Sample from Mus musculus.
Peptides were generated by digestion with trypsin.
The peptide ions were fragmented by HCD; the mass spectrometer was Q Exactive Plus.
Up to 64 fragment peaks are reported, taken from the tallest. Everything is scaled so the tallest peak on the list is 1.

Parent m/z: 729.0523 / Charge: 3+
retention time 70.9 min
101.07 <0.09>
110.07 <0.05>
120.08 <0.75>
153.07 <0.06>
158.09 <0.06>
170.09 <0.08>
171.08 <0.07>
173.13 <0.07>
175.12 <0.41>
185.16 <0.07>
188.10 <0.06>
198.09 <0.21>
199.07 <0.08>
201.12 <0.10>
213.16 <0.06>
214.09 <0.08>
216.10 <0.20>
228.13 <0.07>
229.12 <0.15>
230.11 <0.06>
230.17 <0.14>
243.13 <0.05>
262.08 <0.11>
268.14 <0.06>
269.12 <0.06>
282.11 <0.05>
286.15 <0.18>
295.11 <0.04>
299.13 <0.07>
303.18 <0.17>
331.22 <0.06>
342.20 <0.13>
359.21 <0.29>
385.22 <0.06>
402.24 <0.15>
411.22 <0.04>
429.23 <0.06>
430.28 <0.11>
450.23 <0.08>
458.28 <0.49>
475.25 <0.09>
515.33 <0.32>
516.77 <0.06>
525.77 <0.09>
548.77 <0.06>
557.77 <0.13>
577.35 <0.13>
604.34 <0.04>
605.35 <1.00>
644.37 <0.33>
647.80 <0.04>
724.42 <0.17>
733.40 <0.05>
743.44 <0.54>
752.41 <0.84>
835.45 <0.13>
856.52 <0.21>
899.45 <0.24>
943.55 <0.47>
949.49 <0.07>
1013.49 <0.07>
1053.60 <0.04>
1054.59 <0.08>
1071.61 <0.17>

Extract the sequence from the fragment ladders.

Precursor: m/z 729.0523; charge: 3+; neutral mass: 2184.135 Da.

Reading from the C-terminal end, the y series starts at water plus a proton (19.018):
y1 175.12: +156.10 = R
y2 303.18: +128.06 = Q
y3 402.24: +99.06 = V
y4 515.33: +113.09 = L/I
y5 644.37: +129.04 = tentatively E
y6 743.44: +99.07 = V
y7 856.52: +113.08 = L/I
y8 943.55: +87.03 = S
y9 1071.61: +128.06 = Q
Gap from the last y ion to MH+: 1113.53 = a gap, left open

Beginning at a proton (1.007), read the b ions from the N-terminus:
b1 359.21: +358.20 = E with the terminal +229.16
b2 458.28: +99.07 = V
b3 605.35: +147.07 = F
b4 752.41: +147.06 = F
b5 899.45: +147.04 = M(+15.99)
b6 1013.49: +114.04 = N

Across the two ladders, b 1013.49 to the complement of y 1071.61: 101.05 = T

Combined: [TMT6plex]-EVFFM[Oxidation]NTQSLV[129.04 Da]LVQR. These steps give only the mass of each gap. L is written for L/I.

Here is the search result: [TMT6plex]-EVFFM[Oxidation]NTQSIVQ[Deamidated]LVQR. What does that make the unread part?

Gap 129.04 -> Q[Deamidated] (129.043)
Total: 2184.145 Da calculated, 2184.135 Da from the precursor.

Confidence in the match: high
Labelled peaks: Q immonium at 101.07 | F immonium at 120.08 | y1-NH3 at 158.09 | int SI-CO at 173.13 | y1 at 175.12 | int IV-CO at 185.16 | int NT-CO at 188.10 | int NT-H2O at 198.09 | int SI at 201.12 | int IV at 213.16 | int NT at 216.10 | int VQ at 228.13 | int VQ[Deamidated] at 229.12 | int TQ at 230.11 | cleaved tag at 230.17 | int Q[Deamidated]L at 243.13 | int M[Oxidation]N at 262.08 | y2-NH3 at 286.15 | int FM[Oxidation] at 295.11 | y2 at 303.18 | a1 at 331.22 | int IVQ[Deamidated] at 342.20 | b1 at 359.21 | y3-NH3 at 385.22 | y3 at 402.24 | int SIVQ[Deamidated] at 429.23 | a2 at 430.28 | b2 at 458.28 | y4 at 515.33 | a3 at 577.35 | b3 at 605.35 | y5 at 644.37 | a4 at 724.42 | y6 at 743.44 | b4 at 752.41 | b5-CH4SO at 835.45 | y7 at 856.52 | b5 at 899.45 | y8 at 943.55 | b6-CH4SO at 949.49 | b6 at 1013.49 | y9-H2O at 1053.60 | y9-NH3 at 1054.59 | y9 at 1071.61